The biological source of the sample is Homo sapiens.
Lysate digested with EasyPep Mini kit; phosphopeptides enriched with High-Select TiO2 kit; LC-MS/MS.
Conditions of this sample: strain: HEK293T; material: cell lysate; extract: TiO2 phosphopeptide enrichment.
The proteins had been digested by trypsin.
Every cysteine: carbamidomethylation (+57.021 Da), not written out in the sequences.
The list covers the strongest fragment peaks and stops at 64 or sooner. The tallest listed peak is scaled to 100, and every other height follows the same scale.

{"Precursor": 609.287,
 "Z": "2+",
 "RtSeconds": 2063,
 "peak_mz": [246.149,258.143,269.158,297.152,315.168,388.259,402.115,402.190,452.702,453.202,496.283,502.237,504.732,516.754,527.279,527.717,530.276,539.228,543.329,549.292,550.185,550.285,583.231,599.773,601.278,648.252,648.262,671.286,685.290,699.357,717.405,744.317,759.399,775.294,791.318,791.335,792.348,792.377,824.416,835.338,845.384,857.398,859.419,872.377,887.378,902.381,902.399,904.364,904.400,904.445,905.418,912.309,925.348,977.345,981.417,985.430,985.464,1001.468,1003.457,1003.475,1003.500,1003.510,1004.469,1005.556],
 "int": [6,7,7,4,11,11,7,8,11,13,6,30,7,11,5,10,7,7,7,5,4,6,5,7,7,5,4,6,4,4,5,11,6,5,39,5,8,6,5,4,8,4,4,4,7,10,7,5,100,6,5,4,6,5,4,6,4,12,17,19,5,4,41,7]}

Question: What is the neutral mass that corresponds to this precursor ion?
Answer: In daltons, 1216.559, from (m/z − 1.00728) × 2.

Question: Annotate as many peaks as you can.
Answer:
y2-NH3	258.14
y3	388.26
y6^2	452.70
y7^2	502.24
y4-H2O	530.28
y5	791.32
y6-NH3	887.38
y6	904.40
y7	1003.48

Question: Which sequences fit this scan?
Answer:
#1 DVVLY[Phospho]CLQK | 0.99

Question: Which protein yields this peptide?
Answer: BCL-6 corepressor-like protein 1 (BCORL1, Q5H9F3), residues 1510 to 1518.

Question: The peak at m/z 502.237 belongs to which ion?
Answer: m/z 502.237, ion y7^2, the last 7 residues (VLYCLQK), charge 2+.